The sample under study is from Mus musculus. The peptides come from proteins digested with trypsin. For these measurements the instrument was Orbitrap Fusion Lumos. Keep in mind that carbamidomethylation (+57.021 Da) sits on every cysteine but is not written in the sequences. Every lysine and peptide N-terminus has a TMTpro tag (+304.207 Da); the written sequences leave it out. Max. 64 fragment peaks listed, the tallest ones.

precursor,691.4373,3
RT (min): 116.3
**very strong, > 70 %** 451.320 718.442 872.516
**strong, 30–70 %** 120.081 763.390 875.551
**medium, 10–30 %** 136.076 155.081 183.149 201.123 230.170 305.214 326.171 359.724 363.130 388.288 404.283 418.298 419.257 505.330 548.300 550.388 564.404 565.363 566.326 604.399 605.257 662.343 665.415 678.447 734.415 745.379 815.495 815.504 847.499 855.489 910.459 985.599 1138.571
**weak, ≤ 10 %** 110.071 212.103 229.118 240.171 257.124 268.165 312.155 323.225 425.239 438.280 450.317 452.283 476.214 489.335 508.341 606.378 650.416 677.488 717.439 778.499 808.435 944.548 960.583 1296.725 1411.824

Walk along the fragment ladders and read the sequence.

The precursor has m/z 691.4373 and charge 3+, which gives a neutral mass of 2071.290 Da.

For the y series, read from the C-terminus and start from water plus a proton (19.018):
y1 451.320: +432.302 = K(+304.21)
y2 550.388: +99.068 = V
y3 665.415: +115.027 = D
y4 778.499: +113.084 = L/I
y5 875.551: +97.052 = P
Taking the last y ion from MH+ leaves 1196.75 = residues not identified by this step

b ions, from the N-terminus, starting at a proton (1.007):
b1 404.283: +403.276 = V with the terminal +304.21
b2 505.330: +101.047 = T
b3 604.399: +99.069 = V
b4 718.442: +114.043 = N
b5 815.495: +97.053 = P
b6 872.516: +57.021 = G
b7 985.599: +113.083 = L/I

Between the cleavages of b 985.599 and y 875.551, by the precursor mass: 212.15 = a gap that may be L/I + V (this step gives no order)

Putting the steps together: VTVNPGL<212.15>PLDVK. This is not a full sequence. Leu and Ile weigh the same, so both are written L.

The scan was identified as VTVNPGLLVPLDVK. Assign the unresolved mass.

LV accounts for the 212.15 gap (calc. 212.152).
Peptide mass: 2071.290 Da (calculated).

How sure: confident
Fragment assignments: internal PG (155.081) | internal TV (201.123) | internal NP (212.103) | internal LD (229.118) | internal PGL (268.165) | whole tag (305.214) | internal PLD (326.171) | b(1) (404.283) | internal VPLD (425.239) | y(5) 2+ (438.280) | y(1) (451.320) | b(2) (505.330) | y(2) (550.388) | b(3) (604.399) | y(3) (665.415) | b(4) (718.442) | y(4) (778.499) | b(5) (815.495) | b(6)-NH3 (855.489) | b(6) (872.516) | y(5) (875.551) | b(7) (985.599)